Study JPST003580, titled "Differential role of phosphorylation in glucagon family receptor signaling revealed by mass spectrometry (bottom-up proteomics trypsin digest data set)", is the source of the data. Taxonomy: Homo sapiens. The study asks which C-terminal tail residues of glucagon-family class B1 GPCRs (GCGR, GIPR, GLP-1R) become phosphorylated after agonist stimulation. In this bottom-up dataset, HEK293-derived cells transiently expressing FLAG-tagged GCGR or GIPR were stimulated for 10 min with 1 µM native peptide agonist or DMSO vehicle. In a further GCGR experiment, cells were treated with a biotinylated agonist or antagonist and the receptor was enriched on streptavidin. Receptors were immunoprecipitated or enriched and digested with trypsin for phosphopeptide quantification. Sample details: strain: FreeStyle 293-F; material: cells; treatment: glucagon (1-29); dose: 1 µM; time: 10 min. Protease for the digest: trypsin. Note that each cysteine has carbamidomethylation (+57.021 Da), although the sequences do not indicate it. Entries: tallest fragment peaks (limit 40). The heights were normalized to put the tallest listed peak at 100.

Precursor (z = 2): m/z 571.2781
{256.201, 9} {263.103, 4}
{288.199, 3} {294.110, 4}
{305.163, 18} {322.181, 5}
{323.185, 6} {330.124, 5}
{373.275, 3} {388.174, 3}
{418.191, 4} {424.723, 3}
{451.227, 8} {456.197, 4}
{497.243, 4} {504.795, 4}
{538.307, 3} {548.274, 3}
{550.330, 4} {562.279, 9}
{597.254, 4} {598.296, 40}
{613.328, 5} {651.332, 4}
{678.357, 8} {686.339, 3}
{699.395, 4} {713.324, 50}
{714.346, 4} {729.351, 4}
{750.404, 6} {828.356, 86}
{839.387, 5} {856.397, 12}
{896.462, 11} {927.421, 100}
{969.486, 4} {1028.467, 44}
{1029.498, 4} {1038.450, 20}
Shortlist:
  LTVDDFEFR	0.99
Monoisotopic mass: 1140.5451 Da; Intensity explained: 69%; Bond coverage: 7 of 8; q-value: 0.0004; Taxon: Homo sapiens; Precursor neutral mass: 1140.542 Da
Interpreted peaks:
- 263.10: int DF
- 305.16: y(2)-NH3
- 322.18: y(2)
- 451.23: y(3)
- 562.28: prec-H2O(2+)
- 598.30: y(4)
- 713.32: y(5)
- 828.36: y(6)
- 927.42: y(7)
- 1028.47: y(8)